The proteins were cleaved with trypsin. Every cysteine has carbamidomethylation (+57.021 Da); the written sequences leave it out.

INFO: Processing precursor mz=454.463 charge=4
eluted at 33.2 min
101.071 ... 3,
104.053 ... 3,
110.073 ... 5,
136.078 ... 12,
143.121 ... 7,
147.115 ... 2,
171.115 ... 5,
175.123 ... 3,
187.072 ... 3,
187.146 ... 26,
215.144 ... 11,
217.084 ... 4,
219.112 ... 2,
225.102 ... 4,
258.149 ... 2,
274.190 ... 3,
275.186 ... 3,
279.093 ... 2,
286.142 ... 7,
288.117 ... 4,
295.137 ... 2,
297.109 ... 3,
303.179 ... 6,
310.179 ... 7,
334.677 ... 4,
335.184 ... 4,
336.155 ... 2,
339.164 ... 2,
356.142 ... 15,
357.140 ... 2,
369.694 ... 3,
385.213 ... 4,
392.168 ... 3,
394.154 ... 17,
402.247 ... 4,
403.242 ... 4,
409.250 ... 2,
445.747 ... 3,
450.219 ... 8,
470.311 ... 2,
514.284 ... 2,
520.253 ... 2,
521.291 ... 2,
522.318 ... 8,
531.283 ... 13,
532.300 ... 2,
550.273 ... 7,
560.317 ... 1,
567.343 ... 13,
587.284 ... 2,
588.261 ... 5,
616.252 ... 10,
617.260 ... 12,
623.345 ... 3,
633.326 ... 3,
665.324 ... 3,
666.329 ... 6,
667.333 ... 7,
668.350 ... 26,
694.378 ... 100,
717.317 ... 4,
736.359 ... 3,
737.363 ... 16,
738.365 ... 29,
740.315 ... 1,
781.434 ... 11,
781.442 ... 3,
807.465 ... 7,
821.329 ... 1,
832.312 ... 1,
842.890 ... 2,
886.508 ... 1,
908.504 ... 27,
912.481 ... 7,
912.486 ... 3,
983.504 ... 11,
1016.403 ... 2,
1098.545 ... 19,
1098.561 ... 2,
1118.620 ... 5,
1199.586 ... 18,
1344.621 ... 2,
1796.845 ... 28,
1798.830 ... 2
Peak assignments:
y2 +QR 303.179
y3 +V 402.247
y4 +E 531.283
y5 +H 668.350
y5++ 334.677
y6 +I 781.434
y7 +M 912.481
y8 +A 983.504
y9 +D 1098.545
y10 +T 1199.586
b2 +SH 225.102
b3 +M 356.142
b5 +PY 616.252
y3-NH3 385.213
y11-H2O 1344.621
b9-H2O 1016.403
a5 588.261
int(TDA) 288.117
int(MPY) 392.168
imm(Q) 101.071
imm(M) 104.053
imm(H) 110.073
imm(Y) 136.078
Leading candidate: SHMPYTDAMIHEVQR
P(correct): 99%
Modified residues: none | Cleavages seen: 11 of 14